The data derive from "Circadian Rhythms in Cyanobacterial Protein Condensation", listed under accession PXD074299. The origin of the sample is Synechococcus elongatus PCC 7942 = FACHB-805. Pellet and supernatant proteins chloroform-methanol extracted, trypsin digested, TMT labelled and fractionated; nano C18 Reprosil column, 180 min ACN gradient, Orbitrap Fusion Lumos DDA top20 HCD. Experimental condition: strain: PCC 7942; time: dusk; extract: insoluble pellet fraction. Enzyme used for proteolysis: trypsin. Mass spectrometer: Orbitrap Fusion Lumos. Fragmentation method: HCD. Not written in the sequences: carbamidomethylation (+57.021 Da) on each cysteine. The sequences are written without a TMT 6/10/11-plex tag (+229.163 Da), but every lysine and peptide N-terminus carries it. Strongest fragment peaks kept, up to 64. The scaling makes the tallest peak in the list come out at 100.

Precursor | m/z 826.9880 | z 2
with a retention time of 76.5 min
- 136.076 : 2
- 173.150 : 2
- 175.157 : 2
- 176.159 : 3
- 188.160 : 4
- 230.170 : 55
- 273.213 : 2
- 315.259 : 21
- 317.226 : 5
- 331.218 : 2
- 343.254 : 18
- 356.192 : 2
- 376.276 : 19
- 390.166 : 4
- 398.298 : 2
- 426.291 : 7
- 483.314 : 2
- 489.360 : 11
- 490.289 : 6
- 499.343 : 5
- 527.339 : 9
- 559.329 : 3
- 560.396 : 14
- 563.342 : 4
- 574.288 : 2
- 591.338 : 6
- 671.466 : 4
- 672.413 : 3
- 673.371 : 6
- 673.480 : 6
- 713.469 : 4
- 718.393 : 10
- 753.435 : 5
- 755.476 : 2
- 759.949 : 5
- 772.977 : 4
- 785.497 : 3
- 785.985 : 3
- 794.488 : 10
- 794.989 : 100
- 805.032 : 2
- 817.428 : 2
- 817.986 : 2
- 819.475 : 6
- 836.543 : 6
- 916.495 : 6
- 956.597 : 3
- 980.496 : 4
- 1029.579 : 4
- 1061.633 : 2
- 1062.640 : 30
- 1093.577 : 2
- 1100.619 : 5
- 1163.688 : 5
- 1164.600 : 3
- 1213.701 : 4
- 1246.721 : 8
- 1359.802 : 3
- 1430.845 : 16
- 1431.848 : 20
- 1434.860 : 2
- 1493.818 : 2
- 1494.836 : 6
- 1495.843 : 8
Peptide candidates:
* LM(+15.99)TPEYIALK (confident)
Modifications: oxidation on M2
Formula: C71[13C]8H131N13[15N]2O20S
Calculated monoisotopic mass: 1651.9625 Da
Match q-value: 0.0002
Organism: Synechococcus elongatus
Precursor neutral mass: 1651.961 Da
Stretches of unproven order: P4-E5
Ion assignments: 136.08 (imm(Y)), 230.17 (whole tag), 315.26 (a1), 343.25 (b1), 376.28 (y1), 390.17 (PEY internal), 426.29 (b2-CH4SO), 489.36 (y2), 490.29 (b2), 527.34 (b3-CH4SO), 560.40 (y3), 563.34 (a3), 574.29 (PEYIA internal), 591.34 (b3), 673.48 (y4), 753.44 (b5-CH4SO), 794.99 (precursor-CH4SO++), 817.43 (b5), 817.99 (precursor-H2O++), 836.54 (y5), 916.50 (b6-CH4SO), 980.50 (b6), 1029.58 (b7-CH4SO), 1062.64 (y7), 1093.58 (b7), 1100.62 (b8-CH4SO), 1163.69 (y8), 1213.70 (b9-CH4SO), 1246.72 (y9-CH4SO)